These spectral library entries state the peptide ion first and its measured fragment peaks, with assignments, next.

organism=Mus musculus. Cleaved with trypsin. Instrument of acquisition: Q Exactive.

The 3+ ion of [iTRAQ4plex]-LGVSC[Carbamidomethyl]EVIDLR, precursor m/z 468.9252
102.055=12.8 Imm-E
110.071=3.1
120.081=9.6
130.050=2.5
133.043=10.9 Imm-C(cam)
136.076=6.2
145.109=9.2 tag ion
156.113=2.5
158.093=5.0 y1-NH3
171.121=4.6
175.119=27.2 y1
183.113=4.6
185.165=2.7
199.072=4.8
201.124=6.9 internal EV-CO
211.144=2.4
229.118=4.8 internal EV
230.199=2.5 a1
234.153=3.8
258.194=5.1 b1
260.135=4.1
271.176=7.5 y2-NH3
276.667=2.3
288.203=100.0 y2
290.081=3.5 internal C[Carbamidomethyl]E
291.215=15.5
301.199=2.2
315.215=9.9 b2
328.187=2.4 internal VID
386.203=3.0 y3-NH3
386.288=14.6 a3
388.268=5.0
400.268=8.4
402.243=2.7
403.229=15.3 y3
411.684=2.3
414.283=27.6 b3
458.274=2.4
471.275=6.5
476.295=6.8
483.306=19.8 b4-H2O
485.321=2.5
500.329=2.5
501.315=11.9 b4
505.289=4.0
506.222=3.0
516.314=23.2 y4
518.343=4.4
552.327=7.6
569.342=5.9
570.340=17.9
591.384=2.3
615.384=15.4 y5
633.350=4.7 a5
643.336=4.8 b5-H2O
661.347=8.4 b5
675.394=2.4
699.380=4.5
726.414=3.1 y6-H2O
744.426=5.1 y6
762.395=6.2 a6
790.390=17.8 b6
791.403=3.9
792.446=2.7
Confidence: 99%

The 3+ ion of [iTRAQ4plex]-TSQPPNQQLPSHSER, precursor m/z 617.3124
101.071=8.4 Imm-Q
110.071=11.9 Imm-H
145.108=7.2 tag ion
175.119=19.4 y1
212.103=7.4 internal PN
218.161=5.3 a1
225.098=9.4 internal SH
229.129=3.3
240.098=3.9
246.157=6.4 b1
257.143=4.0
264.630=5.2 y4^2
279.654=4.0
291.215=10.1
304.140=4.3 internal PSH-H2O
304.162=3.3 y2
308.146=3.6 y5^2
309.155=15.4 internal PPN
322.151=4.0 internal PSH
323.135=4.7
326.182=8.4
333.189=6.2 b2
340.161=7.6 internal PNQ
350.215=11.7
356.672=7.4 y6^2
362.691=4.9
385.202=3.3
388.267=9.2
391.194=9.1 y3
409.219=3.6
414.210=3.4
415.242=4.1
420.187=5.7
431.238=4.3
433.253=17.6 a3
437.214=19.5 internal QPPN
440.718=5.0
443.237=15.7 b3-H2O
449.231=9.9
454.241=8.0
459.238=3.3
461.248=100.0 b3
468.220=4.9 internal PNQQ
504.260=3.1
511.225=5.0 y4-NH3
528.252=9.3 y4
538.227=3.5 internal PSHSE
548.245=6.8
555.251=3.3
558.300=7.4 b4
563.413=3.2
565.273=14.3 internal PPNQQ
615.284=15.1 y5
652.305=4.8
694.327=7.9 y6-H2O
695.307=9.7 y6-NH3
712.337=96.7 y6
769.396=9.9 b6
825.422=18.8 y7
897.456=5.4 b7
936.457=4.5 y8-NH3
953.480=8.9 y8
1064.513=4.4 y9-NH3
1081.539=3.6 y9
Confidence: 99%

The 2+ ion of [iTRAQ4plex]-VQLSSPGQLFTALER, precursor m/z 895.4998
145.108=74.0 tag ion
158.092=8.2 y1-NH3
172.108=8.4
175.119=71.9 y1
197.128=5.9
214.155=7.3 internal QL-CO
216.182=31.8 a1
242.150=6.7 internal QL
244.177=51.8 b1
246.157=16.2
274.152=46.1
283.140=45.7 internal PGQ
287.135=5.6 y2-NH3
304.161=7.9 y2
344.241=11.3 a2
359.241=8.2
368.229=6.5
370.172=5.7 internal SPGQ
372.236=97.0 b2
387.236=43.6
396.224=18.4 internal PGQL
400.219=6.6 y3-NH3
417.245=9.3 y3
448.230=28.6
457.326=18.1 a3
458.308=7.9
485.321=43.8 b3
486.303=28.2
488.282=14.5 y4
515.297=6.3
526.266=6.5
543.293=9.9 internal PGQLF
554.342=29.7 b4-H2O
572.353=17.5 b4
589.331=14.0 y5
599.389=6.9
623.364=11.1
626.331=7.4
641.375=17.0 b5-H2O
659.385=10.9 b5
677.300=27.1
697.365=6.7
715.379=7.0
736.399=15.0 y6
785.456=6.5
849.484=13.2 y7
941.520=6.6 b8
977.543=5.6 y8
1004.479=14.4
1034.563=13.8 y9
1114.591=8.2 y10-NH3
1119.502=6.3
1131.615=100.0 y10
1190.542=13.3
1218.648=39.4 y11
1287.667=5.8 y12-H2O
1288.665=6.1 y12-NH3
1303.628=9.3
1305.680=71.6 y12
1418.765=31.2 y13
1528.810=6.1 y14-H2O
1529.802=16.7 y14-NH3
1546.823=25.1 y14
1645.890=28.1
Confidence: 99%

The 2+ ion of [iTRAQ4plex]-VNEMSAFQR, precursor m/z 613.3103
101.071=9.2 Imm-Q
110.071=27.5
120.081=31.6 Imm-F
136.076=17.9
145.108=88.3 tag ion
158.092=16.4 y1-NH3
159.093=16.4
175.119=84.5 y1
191.118=11.7
201.124=25.5
216.182=15.9 a1
229.118=38.2
230.198=11.4
232.141=15.4
244.177=16.7 b1
246.156=13.2
258.194=16.4
276.134=11.7
286.151=11.8 y2-NH3
291.215=56.6
300.155=20.3
303.176=9.7 y2
347.168=27.5
378.247=34.9
430.207=9.8
448.217=12.3
454.278=37.6
460.250=11.5
464.261=9.2
487.264=22.1 b3
491.333=10.3
492.257=19.2
504.261=16.8 y4-NH3
567.363=10.9
578.363=19.8
579.367=22.2
580.785=12.1
591.327=13.9
608.315=22.7 y5
618.303=10.3 b4
649.402=21.1
650.403=26.0
658.356=12.7
687.326=10.9 b5-H2O
705.334=11.3 b5
720.368=24.6
739.358=28.1 y6
751.353=8.6
758.366=11.3 b6-H2O
761.437=9.8
765.391=14.1
775.303=10.4
777.504=22.4
839.403=12.5
868.399=14.7 y7
917.488=8.9
950.457=13.3
951.446=8.7
965.414=11.2 y8-NH3
967.453=13.9
982.441=81.6 y8
1080.517=19.3
1080.590=12.7
1081.504=100.0
Confidence: 99%

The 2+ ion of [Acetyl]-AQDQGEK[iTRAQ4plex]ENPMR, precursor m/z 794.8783
101.071=30.3 Imm-Q
110.071=38.0
138.055=9.8
145.109=34.4 tag ion
149.588=9.8
149.599=15.6
149.608=22.4
149.619=48.6
149.641=40.7
149.651=20.1
149.671=10.7
149.710=11.6
157.097=21.2
158.093=12.7 y1-NH3
163.119=31.0
175.119=100.0 y1
185.092=9.6
195.087=10.1
228.183=12.4
242.113=22.3 b2
244.092=37.6
259.154=10.7
260.136=28.9
264.075=12.8
291.215=98.9
301.199=11.1
335.194=12.2
357.178=11.0
360.854=9.6
373.219=20.5
386.184=13.5 y3-NH3
388.268=45.4
390.951=9.6
402.248=15.0
403.212=28.7 y3
422.255=30.9
445.148=10.9
459.267=23.9 internal GEK[iTRAQ4plex]
459.751=20.0 y6^2
517.255=39.7 y4
521.280=11.2
535.340=40.8
557.305=15.9
607.807=17.4 y9-H2O^2
608.237=9.9
608.299=35.4 y9-NH3^2
616.813=13.5 y9^2
617.313=35.3
638.368=11.2
646.295=19.8 y5
664.345=15.6
683.229=11.2
702.358=12.8
730.508=12.9
766.331=15.3
813.387=19.7
918.496=18.1 y6
925.476=24.3
1071.492=22.2
1088.523=14.2
1104.560=32.0 y8
1186.555=15.7 b9
1444.631=15.5
1546.450=13.6
Confidence: 99%

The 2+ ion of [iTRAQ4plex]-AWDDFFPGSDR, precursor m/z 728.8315
110.071=31.5
112.087=5.5 Imm-R-NH3
120.081=26.7 Imm-F
130.065=13.0
136.076=26.7
145.108=40.9 tag ion
145.114=5.9
155.082=7.5 internal PG
158.092=13.5 y1-NH3
159.092=28.7 Imm-W
175.119=100.0 y1
188.150=36.7 a1
216.146=45.5 b1
242.114=9.1 internal PGS
246.156=6.4
260.136=7.7
273.119=6.3 y2-NH3
274.152=15.0
274.187=5.8
291.215=18.3
357.140=22.4 internal PGSD
374.167=13.2
378.129=5.2 internal DDF
387.237=11.8
387.271=7.2
402.225=8.8 b2
404.299=5.7
417.140=6.5 internal WDD
417.173=5.9 y4-NH3
434.199=5.3 y4
437.215=6.2
448.233=5.8
471.220=20.4
473.328=5.5
496.215=5.5
497.198=9.5
500.322=7.7
501.323=14.0
514.225=48.8 y5-NH3
515.330=8.2
517.253=42.6 b3
531.252=63.3 y5
632.280=73.7 b4
661.294=7.8 y6-NH3
678.321=21.8 y6
678.394=13.2
738.323=22.6
751.354=9.9 a5
779.349=23.6 b5
793.422=8.8
807.381=7.1 y7-H2O
825.389=88.7 y7
901.385=7.9
908.449=7.8
926.417=5.8 b6
940.416=48.6 y8
1030.428=13.8
1050.592=7.2
1055.443=26.8 y9
1101.465=15.4
1167.549=5.1
1241.522=31.0 y10
1312.558=44.4
1314.584=13.4
Confidence: 99%